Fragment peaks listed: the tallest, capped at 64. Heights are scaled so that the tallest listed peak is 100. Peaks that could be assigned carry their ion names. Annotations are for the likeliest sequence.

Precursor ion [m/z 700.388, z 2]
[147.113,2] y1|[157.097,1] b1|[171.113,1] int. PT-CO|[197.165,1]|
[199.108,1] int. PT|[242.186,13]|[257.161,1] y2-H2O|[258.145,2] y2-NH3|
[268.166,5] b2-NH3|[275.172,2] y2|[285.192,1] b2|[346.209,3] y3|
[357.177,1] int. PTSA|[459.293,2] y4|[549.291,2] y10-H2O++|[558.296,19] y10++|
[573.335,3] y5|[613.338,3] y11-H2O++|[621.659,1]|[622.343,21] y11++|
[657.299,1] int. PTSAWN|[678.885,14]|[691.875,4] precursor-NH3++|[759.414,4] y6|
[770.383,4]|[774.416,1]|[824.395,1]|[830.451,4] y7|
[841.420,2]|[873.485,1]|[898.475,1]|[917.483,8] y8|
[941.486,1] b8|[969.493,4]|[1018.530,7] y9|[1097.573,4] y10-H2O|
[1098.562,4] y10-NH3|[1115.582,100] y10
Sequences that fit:
- (+43.01)-IKPTSAWNLAQK (fairly high)
Modifications: carbamylation on the N-terminus | Formula: C63H102N18O18 | Monoisotopic mass: 1398.7619 Da | Share of listed intensity explained: 83% | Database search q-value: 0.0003 | Measured neutral mass: 1398.761 Da | Stretches of unproven order: none

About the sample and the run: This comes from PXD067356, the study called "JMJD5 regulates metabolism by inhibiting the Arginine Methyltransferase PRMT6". Species in the dataset: Homo sapiens and Mus musculus. The enzyme used for digestion was trypsin. Spectra were recorded on Orbitrap Fusion Lumos using HCD fragmentation.